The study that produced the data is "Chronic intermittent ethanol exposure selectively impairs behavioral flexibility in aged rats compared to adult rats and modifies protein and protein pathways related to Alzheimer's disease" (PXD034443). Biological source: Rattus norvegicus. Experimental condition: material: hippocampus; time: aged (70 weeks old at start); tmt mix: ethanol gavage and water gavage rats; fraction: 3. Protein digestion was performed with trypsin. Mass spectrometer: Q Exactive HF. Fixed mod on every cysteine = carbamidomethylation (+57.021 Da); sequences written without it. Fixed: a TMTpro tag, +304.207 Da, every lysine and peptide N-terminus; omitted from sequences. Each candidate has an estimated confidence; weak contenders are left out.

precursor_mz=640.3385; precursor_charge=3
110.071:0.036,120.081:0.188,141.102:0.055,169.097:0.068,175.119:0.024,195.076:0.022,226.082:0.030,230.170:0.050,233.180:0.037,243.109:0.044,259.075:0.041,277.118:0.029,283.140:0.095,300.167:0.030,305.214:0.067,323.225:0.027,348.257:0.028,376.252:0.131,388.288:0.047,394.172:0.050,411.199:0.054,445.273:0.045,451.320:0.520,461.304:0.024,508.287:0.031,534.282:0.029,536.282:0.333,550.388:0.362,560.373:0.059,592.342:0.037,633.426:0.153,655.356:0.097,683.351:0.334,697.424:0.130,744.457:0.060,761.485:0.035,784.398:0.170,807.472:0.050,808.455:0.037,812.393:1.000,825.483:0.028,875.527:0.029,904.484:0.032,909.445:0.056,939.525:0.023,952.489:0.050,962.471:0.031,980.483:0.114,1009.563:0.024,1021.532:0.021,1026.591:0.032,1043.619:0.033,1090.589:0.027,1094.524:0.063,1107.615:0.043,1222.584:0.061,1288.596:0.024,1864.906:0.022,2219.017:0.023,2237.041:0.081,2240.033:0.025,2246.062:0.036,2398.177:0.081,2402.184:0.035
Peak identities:
  451.32 y(1)
  550.39 y(2)
  697.42 y(3)
  825.48 y(4)
  939.53 y(5)
  1107.62 y(7)
  376.25 b(1)
  536.28 b(2)
  683.35 b(3)
  812.39 b(4)
  909.45 b(5)
  980.48 b(6)
  1094.52 b(7)
  1222.58 b(8)
  633.43 y(3)-CH4SO
  761.49 y(4)-CH4SO
  807.47 y(4)-H2O
  808.46 y(4)-NH3
  875.53 y(5)-CH4SO
  1043.62 y(7)-CH4SO
  1090.59 y(7)-NH3
  962.47 b(6)-H2O
  348.26 a(1)
  508.29 a(2)
  655.36 a(3)
  784.40 a(4)
  952.49 a(6)
  141.10 int. PA-CO
  169.10 int. PA
  243.11 int. NQ
  277.12 int. FE
  283.14 int. PAN
  411.20 int. PANQ
  120.08 Imm-F
  305.21 cleaved tag
Best match: ACFEPANQM(+15.99)VK [almost certain]
Mods: oxidation on M9
Calculated mass: 1917.9938 Da
Intensity explained: 81%
Measured neutral mass: 1917.994 Da
Residues the ladder does not order: none